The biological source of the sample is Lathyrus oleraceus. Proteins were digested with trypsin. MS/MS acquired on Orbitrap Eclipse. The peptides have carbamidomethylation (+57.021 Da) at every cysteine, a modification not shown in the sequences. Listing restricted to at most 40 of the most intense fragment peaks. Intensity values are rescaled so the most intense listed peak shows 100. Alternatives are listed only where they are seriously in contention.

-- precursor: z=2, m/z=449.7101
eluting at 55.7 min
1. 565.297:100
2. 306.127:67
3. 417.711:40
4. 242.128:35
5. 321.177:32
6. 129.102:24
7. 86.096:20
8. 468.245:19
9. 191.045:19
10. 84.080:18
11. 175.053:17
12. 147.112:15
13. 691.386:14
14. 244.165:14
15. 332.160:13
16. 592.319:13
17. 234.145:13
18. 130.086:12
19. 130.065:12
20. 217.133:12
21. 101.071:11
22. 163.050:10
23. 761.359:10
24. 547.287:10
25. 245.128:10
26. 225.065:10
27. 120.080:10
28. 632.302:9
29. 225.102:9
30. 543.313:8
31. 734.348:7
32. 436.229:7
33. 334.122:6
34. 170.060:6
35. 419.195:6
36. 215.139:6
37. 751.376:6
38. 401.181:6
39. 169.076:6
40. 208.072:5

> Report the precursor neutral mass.
897.406 Da, the result of (m/z minus 1.00728) times 2.

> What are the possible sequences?
- M[+15.9949]WPFSSK	very high, 99%

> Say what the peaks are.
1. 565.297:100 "y5"
2. 306.127:67 "a2"
3. 417.711:40 "prec-64^2+"
4. 242.128:35 "unassigned"
5. 321.177:32 "y3"
6. 129.102:24 "y1-18"
7. 86.096:20 "unassigned"
8. 468.245:19 "y4"
9. 191.045:19 "unassigned"
10. 84.080:18 "Imm-K-17"
11. 175.053:17 "unassigned"
12. 147.112:15 "y1"
13. 691.386:14 "unassigned"
14. 244.165:14 "unassigned"
15. 332.160:13 "internal PFS"
16. 592.319:13 "unassigned"
17. 234.145:13 "y2"
18. 130.086:12 "y1-17"
19. 130.065:12 "unassigned"
20. 217.133:12 "internal PF-28"
21. 101.071:11 "unassigned"
22. 163.050:10 "unassigned"
23. 761.359:10 "unassigned"
24. 547.287:10 "y5-18"
25. 245.128:10 "internal PF"
26. 225.065:10 "unassigned"
27. 120.080:10 "Imm-F"
28. 632.302:9 "unassigned"
29. 225.102:9 "unassigned"
30. 543.313:8 "unassigned"
31. 734.348:7 "y6-17"
32. 436.229:7 "unassigned"
33. 334.122:6 "b2"
34. 170.060:6 "unassigned"
35. 419.195:6 "internal PFSS"
36. 215.139:6 "unassigned"
37. 751.376:6 "y6"
38. 401.181:6 "unassigned"
39. 169.076:6 "unassigned"
40. 208.072:5 "unassigned"